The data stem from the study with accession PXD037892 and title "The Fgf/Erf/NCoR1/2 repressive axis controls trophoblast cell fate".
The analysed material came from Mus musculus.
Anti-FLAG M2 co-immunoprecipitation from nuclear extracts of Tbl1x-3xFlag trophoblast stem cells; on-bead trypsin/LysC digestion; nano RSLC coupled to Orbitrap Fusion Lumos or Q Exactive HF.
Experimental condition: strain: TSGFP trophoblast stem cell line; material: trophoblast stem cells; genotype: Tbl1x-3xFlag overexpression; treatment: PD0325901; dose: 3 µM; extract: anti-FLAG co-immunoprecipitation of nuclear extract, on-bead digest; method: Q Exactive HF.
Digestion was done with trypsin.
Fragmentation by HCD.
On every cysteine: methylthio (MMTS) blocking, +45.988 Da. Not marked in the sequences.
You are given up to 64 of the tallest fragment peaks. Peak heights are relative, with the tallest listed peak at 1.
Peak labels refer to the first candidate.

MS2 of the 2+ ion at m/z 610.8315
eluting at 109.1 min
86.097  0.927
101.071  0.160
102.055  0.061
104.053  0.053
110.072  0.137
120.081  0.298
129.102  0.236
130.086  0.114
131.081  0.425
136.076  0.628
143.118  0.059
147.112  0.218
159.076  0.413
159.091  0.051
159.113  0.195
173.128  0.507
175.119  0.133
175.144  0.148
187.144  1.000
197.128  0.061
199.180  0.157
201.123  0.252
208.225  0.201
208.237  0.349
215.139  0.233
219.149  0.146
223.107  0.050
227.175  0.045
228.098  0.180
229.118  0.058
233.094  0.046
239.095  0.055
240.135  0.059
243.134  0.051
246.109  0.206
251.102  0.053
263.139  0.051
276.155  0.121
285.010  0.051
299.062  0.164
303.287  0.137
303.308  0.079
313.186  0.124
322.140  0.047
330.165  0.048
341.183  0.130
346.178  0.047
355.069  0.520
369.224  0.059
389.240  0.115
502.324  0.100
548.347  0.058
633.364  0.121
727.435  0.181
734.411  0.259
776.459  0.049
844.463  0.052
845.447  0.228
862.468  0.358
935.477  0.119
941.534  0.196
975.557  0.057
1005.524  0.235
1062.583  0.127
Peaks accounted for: [(86.097, "Imm-L/I"), (101.071, "Imm-Q"), (102.055, "Imm-E"), (104.053, "Imm-M"), (129.102, "y1-H2O"), (130.086, "y1-NH3"), (131.081, "a2"), (147.112, "y1"), (159.076, "b2"), (228.098, "b3-H2O"), (246.109, "b3"), (276.155, "y2"), (341.183, "b4-H2O"), (346.178, "TML internal"), (389.240, "y3"), (502.324, "y4"), (633.364, "y5"), (734.411, "y6"), (844.463, "y7-H2O"), (845.447, "y7-NH3"), (862.468, "y7"), (975.557, "y8"), (1062.583, "y9")]
Peptide candidates:
1. SASIQTMLLEK	high, 99%
Elemental formula: C52H93N13O18S
Theoretical neutral mass: 1219.6482 Da
Error: +0.2 ppm
Cleavages seen: 9 of 10
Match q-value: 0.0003
Source protein: Unconventional myosin-XVIIIa (Myo18a, Q9JMH9)